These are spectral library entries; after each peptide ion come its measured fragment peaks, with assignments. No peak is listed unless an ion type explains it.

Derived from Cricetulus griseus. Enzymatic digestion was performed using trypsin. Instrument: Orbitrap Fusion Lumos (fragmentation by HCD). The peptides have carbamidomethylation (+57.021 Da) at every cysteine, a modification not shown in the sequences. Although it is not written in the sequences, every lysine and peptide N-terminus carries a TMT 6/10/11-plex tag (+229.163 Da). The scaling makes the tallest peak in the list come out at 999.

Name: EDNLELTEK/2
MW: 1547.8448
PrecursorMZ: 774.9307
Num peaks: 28
230.170 999 cleaved tag
331.218 195 a1
343.161 28 DNL internal
359.213 146 b1
376.276 385 y1
474.239 431 b2
505.319 112 y2
560.288 58 a3
588.283 300 b3
606.366 225 y3
673.371 187 a4
701.366 214 b4
719.450 240 y4
765.925 73 prec-H2O^2+
766.417 79 prec-NH3^2+
802.414 115 a5
830.409 526 b5
830.479 31 y5-H2O
848.492 150 y5
915.499 46 a6
943.493 228 b6
961.576 62 y6
1026.529 69 b7-H2O
1044.541 120 b7
1075.619 134 y7
1155.574 42 b8-H2O
1173.584 96 b8
1190.643 111 y8
How sure: 0.99

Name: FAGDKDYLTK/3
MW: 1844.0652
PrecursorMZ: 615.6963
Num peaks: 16
230.170 999 cleaved tag
349.245 99 a1
376.277 398 y1
377.240 157 b1
448.276 93 b2
477.324 227 y2
546.809 446 b6^2+
590.408 124 y3
613.382 274 y6^2+
620.325 325 b4
628.341 114 b7^2+
684.883 86 b8^2+
699.407 98 y8^2+
734.925 161 y9^2+
753.471 330 y4
868.499 76 y5
How sure: 0.99

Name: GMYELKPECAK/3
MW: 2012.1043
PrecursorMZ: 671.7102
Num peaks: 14
136.076 99 Imm-Y
230.170 999 cleaved tag
287.192 69 b1
376.276 443 y1
418.232 50 b2
429.302 55 y2-H2O
447.313 54 y2
553.299 53 a3
581.296 50 b3
590.844 112 b6^2+
607.344 57 y3
710.339 133 b4
823.423 77 b5
833.439 354 y5
How sure: 0.99